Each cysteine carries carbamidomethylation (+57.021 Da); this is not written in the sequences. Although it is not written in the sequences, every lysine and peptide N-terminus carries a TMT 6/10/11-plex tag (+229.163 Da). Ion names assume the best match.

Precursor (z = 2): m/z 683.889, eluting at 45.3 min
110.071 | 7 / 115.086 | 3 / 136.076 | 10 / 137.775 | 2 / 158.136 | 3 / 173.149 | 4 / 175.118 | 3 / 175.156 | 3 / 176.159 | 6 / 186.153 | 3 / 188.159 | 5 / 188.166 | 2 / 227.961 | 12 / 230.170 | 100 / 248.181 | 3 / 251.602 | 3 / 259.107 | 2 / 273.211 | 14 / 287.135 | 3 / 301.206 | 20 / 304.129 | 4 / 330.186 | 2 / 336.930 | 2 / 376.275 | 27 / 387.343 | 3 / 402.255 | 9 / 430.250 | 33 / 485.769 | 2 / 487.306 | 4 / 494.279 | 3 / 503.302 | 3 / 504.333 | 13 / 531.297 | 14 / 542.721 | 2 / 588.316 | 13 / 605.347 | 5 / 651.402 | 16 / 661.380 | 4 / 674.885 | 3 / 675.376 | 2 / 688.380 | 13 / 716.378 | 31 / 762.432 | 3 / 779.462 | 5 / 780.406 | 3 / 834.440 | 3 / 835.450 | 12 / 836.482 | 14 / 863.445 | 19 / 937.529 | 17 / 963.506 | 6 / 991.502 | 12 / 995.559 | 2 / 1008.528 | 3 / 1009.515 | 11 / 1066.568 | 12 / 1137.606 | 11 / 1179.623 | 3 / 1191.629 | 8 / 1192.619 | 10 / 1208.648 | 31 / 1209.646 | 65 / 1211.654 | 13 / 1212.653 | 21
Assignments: 376.275 is y1+ +K | 504.333 is y2+ +Q | 651.402 is y3+ +F | 779.462 is y4+ +Q | 836.482 is y5+ +G | 937.529 is y6+ +T | 1066.568 is y7+ +E | 301.206 is b1+ +A | 430.250 is b2+ +E | 531.297 is b3+ +T | 588.316 is b4+ +G | 716.378 is b5+ +Q | 863.445 is b6+ +F | 991.502 is b7+ +Q | 487.306 is y2-NH3+ | 762.432 is y4-NH3+ | 273.211 is a1+ | 402.255 is a2+ | 503.302 is a3+ | 688.380 is a5+ | 835.450 is a6+ | 963.506 is a7+ | 674.885 is parent-H2O++ | 675.376 is parent-NH3++ | 287.135 is int(TGQ) | 230.170 is intact tag
Proposed sequence: AETGQFQK (prob. 99%)
Modified residues: only the fixed ones
Theoretical neutral mass: 1365.7658 Da
Bond coverage: 7 of 7
Taxon: Drosophila melanogaster

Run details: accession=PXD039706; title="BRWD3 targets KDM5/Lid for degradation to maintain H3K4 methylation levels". The sample was obtained from Drosophila melanogaster. Conditions of this sample: material: embryos; time: 18-24 h after egg laying; extract: anti-HA immunoprecipitation; mixed conditions: BRWD3-HA IP and Oregon-R control IP, 3 replicates each. Cleavage enzyme: trypsin. Acquisition: HCD on Orbitrap Fusion.